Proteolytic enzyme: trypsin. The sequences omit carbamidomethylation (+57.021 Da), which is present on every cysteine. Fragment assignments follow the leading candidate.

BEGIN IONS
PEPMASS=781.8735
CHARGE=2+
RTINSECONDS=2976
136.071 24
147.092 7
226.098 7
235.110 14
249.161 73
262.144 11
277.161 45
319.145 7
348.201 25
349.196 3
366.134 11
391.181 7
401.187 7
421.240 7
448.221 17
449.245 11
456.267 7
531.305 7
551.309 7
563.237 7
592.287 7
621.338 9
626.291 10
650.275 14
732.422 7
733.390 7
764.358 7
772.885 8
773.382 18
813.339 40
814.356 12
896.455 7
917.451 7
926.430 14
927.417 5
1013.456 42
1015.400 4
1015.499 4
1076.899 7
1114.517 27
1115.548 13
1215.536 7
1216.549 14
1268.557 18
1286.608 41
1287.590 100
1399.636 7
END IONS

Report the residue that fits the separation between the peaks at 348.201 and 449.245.
Between the peaks lies a gap of 101.044, matching threonine (T), for which the residue mass is 101.048.

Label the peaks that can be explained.
262.14 = y2 +DK, 448.22 = y3 +W, 563.24 = y4 +D, 650.28 = y5 +S, 813.34 = y6 +Y, 926.43 = y7 +L, 1013.46 = y8 +S, 1114.52 = y9 +T, 1215.54 = y10 +T, 1286.61 = y11 +A, 277.16 = b2 +LY, 348.20 = b3 +A, 449.25 = b4 +T, 1115.55 = b10, 1268.56 = y11-18, 732.42 = b7-18, 249.16 = a2, 772.89 = precursor-18^2, 773.38 = precursor-17^2, 235.11 = int(YA), 366.13 = int(YSD), 814.36 = y6+i, 927.42 = y7+i

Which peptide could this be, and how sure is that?
LYATTSLYSDWDK
Confidence: 0.99

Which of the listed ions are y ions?
y2, y3, y4, y5, y6, y7, y8, y9, y10 and y11.

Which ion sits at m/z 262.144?
It is y2 at m/z 262.144: the last 2 residues (DK), charge 1+.